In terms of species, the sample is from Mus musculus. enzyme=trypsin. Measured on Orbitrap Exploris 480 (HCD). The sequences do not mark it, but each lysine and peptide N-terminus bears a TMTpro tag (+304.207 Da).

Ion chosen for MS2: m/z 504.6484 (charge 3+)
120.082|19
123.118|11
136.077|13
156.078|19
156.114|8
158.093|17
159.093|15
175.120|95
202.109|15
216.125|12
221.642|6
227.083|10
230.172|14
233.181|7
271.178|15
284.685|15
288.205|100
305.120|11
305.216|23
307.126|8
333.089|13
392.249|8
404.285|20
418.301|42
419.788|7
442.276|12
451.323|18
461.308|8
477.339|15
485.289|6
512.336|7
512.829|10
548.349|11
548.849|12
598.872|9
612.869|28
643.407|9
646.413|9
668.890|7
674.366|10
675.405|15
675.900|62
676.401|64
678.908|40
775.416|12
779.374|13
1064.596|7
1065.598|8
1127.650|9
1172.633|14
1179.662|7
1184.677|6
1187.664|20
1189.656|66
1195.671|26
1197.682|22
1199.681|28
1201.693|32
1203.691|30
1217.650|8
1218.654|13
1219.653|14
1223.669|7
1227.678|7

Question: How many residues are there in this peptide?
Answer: The peptide has 7 residues.

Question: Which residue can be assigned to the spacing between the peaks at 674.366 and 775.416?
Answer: Gap of 101.050 observed, consistent with residue mass 101.048 for threonine (T).

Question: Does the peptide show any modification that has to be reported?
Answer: No modifications to list.

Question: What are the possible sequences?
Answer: KTWAEIR (confident)

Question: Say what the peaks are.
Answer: 158.093 y(1)-NH3 | 159.093 imm(W) | 175.120 y(1) | 271.178 y(2)-NH3 | 288.205 y(2) | 305.216 intact tag | 419.788 b(2)++ | 512.829 b(3)++ | 548.349 b(4)++ | 548.849 b(4)++ isotope | 612.869 b(5)++ | 674.366 y(5) | 775.416 y(6)

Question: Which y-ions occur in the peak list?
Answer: y1, y2, y5 and y6.

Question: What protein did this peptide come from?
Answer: MAP7 domain-containing protein 1 (Map7d1, A2AJI0), residues 223 to 229.